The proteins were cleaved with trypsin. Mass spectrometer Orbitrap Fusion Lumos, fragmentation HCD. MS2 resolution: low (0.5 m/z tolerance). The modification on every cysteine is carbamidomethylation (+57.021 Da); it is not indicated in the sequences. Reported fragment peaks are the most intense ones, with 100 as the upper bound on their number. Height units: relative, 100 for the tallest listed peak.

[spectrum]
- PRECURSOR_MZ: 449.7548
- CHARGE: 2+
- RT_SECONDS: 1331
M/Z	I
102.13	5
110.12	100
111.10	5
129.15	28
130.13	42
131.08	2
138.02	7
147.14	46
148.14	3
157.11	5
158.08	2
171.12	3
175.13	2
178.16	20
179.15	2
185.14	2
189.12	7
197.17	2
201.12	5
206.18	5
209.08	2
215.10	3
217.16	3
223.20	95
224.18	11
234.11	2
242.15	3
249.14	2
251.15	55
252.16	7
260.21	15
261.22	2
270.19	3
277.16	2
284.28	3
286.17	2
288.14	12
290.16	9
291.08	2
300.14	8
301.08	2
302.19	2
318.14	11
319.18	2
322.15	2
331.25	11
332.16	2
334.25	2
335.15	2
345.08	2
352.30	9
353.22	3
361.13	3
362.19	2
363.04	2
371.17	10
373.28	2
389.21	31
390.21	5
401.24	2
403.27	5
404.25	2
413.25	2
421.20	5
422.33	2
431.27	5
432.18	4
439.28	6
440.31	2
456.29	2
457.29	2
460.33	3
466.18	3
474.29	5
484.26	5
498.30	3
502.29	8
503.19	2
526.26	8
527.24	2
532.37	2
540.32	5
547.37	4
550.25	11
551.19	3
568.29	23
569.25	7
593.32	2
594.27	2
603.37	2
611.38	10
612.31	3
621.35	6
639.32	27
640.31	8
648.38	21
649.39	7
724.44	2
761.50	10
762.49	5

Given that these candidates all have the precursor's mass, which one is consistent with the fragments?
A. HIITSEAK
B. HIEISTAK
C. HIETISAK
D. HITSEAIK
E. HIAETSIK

D, HITSEAIK. b and y ions matched: 6 for A, 7 for B, 6 for C, 13 for D and 8 for E.

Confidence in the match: 0.99
Peaks accounted for: y1-18 (129.15) | y1-17 (130.13) | y1 (147.14) | a2 (223.20) | y2-18 (242.15) | b2 (251.15) | y2 (260.21) | y3 (331.25) | b3 (352.30) | b3 iso1 (353.22) | b4-18 (421.20) | b4-18 iso1 (422.33) | b4 (439.28) | b4 iso1 (440.31) | y4 (460.33) | y5 (547.37) | b5-18 (550.25) | b5-18 iso1 (551.19) | b5 (568.29) | b5 iso1 (569.25) | a6 (611.38) | b6-18 (621.35) | b6 (639.32) | b6 iso1 (640.31) | y6 (648.38) | y6 iso1 (649.39) | y7 (761.50) | y7 iso1 (762.49)